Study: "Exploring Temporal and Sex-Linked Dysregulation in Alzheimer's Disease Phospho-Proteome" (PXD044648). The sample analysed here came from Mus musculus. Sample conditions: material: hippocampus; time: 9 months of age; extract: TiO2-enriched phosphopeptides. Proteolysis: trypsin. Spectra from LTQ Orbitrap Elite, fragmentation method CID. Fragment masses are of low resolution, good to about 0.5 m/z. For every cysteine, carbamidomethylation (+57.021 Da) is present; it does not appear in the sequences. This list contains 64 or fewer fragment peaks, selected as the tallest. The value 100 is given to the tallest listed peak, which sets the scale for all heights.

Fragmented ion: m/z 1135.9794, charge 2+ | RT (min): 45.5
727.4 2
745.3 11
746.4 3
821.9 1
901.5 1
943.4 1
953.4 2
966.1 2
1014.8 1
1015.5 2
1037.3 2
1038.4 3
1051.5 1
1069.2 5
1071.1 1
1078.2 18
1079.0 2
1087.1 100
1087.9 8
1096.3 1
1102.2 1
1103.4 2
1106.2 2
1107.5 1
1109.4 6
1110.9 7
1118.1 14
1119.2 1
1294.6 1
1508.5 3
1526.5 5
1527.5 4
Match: [+42.0106]-AESGGSSGSSQS[+79.9663]PERPSSLADR (65%); else [+42.0106]-AESGGSS[+79.9663]GSSQSPERPSSLADR (5%); else [+42.0106]-AESGGSSGSS[+79.9663]QSPERPSSLADR (5%); else [+42.0106]-AESGGSSGS[+79.9663]SQSPERPSSLADR (5%); else other (20%)
Protein: Kelch-like protein 26 (Klhl26, Q8BGY4)
Fragment ions (first sequence):
- y7, 745.3
- y7+i, 746.4
- y8, 901.5
- parent-98^2, 1087.1
- b15-18, 1508.5
- b15, 1526.5
- b15+i, 1527.5